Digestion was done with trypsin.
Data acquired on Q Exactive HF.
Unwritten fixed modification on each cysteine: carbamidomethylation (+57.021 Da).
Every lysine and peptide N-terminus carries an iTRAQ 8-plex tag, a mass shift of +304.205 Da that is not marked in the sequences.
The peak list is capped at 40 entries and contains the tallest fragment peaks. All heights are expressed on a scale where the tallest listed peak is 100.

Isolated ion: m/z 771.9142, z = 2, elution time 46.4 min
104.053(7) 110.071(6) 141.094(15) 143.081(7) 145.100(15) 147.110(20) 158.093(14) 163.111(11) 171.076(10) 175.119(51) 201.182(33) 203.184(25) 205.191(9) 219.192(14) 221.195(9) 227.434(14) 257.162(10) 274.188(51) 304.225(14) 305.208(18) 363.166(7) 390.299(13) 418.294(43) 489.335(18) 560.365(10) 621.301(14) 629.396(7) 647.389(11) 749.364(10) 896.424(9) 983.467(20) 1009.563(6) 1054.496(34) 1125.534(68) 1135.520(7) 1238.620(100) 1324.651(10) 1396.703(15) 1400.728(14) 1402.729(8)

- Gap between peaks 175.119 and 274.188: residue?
  The gap amounts to 99.069; the matching residue is valine (V) at residue mass 99.068.

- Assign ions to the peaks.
  y1 175.12; y2 274.19; y5 621.30; y6 749.36; y7 896.42; y8 983.47; y9 1054.50; y10 1125.53; b1 418.29; b2 489.34; b3 560.37; b7 1009.56; y1-17 158.09; y2-17 257.16; b4-18 629.40; a1 390.30; int AA 143.08; int SFQ 363.17; imm. M 104.05

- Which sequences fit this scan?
  LAASFQSMEVR - 99%

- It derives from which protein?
  Ras-related GTP-binding protein (RRAGB, A0A452F766), residues 306 to 316 (not unique: other genes encoding it, 1).

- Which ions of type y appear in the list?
  y1, y2, y5, y6, y7, y8, y9 and y10.